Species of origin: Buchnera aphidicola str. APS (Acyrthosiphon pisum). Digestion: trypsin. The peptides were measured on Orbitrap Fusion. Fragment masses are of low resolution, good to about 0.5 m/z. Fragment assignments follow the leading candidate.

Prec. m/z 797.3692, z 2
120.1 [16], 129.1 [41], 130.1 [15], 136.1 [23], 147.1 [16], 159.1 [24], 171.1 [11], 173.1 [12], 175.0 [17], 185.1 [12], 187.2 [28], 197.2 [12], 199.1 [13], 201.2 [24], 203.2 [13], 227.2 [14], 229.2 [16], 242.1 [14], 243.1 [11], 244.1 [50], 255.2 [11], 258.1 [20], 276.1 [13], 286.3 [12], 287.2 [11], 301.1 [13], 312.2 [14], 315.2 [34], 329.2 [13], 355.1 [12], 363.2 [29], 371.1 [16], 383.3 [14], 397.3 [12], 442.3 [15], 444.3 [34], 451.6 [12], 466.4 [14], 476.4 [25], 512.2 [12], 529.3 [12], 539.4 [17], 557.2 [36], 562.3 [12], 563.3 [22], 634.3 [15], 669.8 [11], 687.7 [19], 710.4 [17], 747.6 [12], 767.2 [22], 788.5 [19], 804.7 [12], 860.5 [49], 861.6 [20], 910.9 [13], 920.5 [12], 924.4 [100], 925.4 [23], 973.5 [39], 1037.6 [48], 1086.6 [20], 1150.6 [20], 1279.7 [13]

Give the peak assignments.
y1 +K	147.1
y2 +E	276.1
y3 +S	363.2
y4 +L	476.4
y8	924.4
y9 +I	1037.6
y10 +L	1150.6
y11 +E	1279.7
b2 +DA	187.2
b3 +G	244.1
b4 +A	315.2
b5 +E	444.3
b6 +L	557.2
y1-18	129.1
b6-18	539.4
a2	159.1
a6	529.3
precursor-18(2+)	788.5
y8 13C	925.4

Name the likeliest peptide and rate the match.
* DAGAELIGM[+15.9949]EDLSEK	confident

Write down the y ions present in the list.
y1, y2, y3, y4, y8, y9, y10 and y11.

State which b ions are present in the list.
b2, b3, b4, b5 and b6.